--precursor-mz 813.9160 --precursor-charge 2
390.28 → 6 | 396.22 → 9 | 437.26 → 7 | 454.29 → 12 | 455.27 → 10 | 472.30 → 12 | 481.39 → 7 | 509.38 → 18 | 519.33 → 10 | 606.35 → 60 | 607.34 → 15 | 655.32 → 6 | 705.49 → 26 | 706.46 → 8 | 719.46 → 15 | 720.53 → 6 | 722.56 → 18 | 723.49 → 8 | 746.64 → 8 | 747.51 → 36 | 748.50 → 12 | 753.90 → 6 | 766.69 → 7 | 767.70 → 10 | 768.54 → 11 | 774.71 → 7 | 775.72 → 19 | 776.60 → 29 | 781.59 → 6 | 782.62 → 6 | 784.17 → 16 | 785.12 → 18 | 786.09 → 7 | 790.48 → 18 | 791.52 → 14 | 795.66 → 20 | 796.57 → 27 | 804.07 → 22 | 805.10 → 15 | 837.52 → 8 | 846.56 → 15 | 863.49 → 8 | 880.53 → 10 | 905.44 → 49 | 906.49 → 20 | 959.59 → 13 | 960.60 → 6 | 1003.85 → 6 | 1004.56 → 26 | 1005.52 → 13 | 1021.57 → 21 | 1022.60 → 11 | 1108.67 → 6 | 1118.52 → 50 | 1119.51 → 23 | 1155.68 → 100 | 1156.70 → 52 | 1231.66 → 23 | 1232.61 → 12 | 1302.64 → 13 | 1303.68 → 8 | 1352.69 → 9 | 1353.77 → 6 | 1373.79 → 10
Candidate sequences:
1. GPVAALNVDALSEDQK | 0.99
Mods: none | Theoretical neutral mass: 1625.8261 Da | Matched intensity: 50% | Observed mass: 1625.817 Da | Residues the ladder does not order: G1-V3, Q15-K16
What each peak is: y(3)+ 390.28 | b(5)+ 396.22 | a(6)+ 481.39 | b(6)+ 509.38 | y(4)+ 519.33 | y(5)+ 606.35 | y(5)+ isotope 607.34 | b(8)-NH3+ 705.49 | b(8)-NH3+ isotope 706.46 | y(6)+ 719.46 | y(6)+ isotope 720.53 | b(8)+ 722.56 | b(8)+ isotope 723.49 | y(7)+ 790.48 | b(9)+ 837.52 | a(10)+ 880.53 | y(8)+ 905.44 | y(8)+ isotope 906.49 | y(9)+ 1004.56 | y(9)+ isotope 1005.52 | b(11)+ 1021.57 | b(11)+ isotope 1022.60 | b(12)+ 1108.67 | y(10)+ 1118.52 | y(10)+ isotope 1119.51 | y(11)+ 1231.66 | y(11)+ isotope 1232.61 | y(12)+ 1302.64 | y(12)+ isotope 1303.68 | b(14)+ 1352.69 | b(14)+ isotope 1353.77 | y(13)+ 1373.79

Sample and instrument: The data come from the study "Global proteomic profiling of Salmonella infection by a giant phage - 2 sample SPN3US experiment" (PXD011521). The peptides come from proteins digested with trypsin. MS instrument: LTQ Orbitrap Velos. Low-resolution MS/MS; allow 0.5 m/z on fragment masses.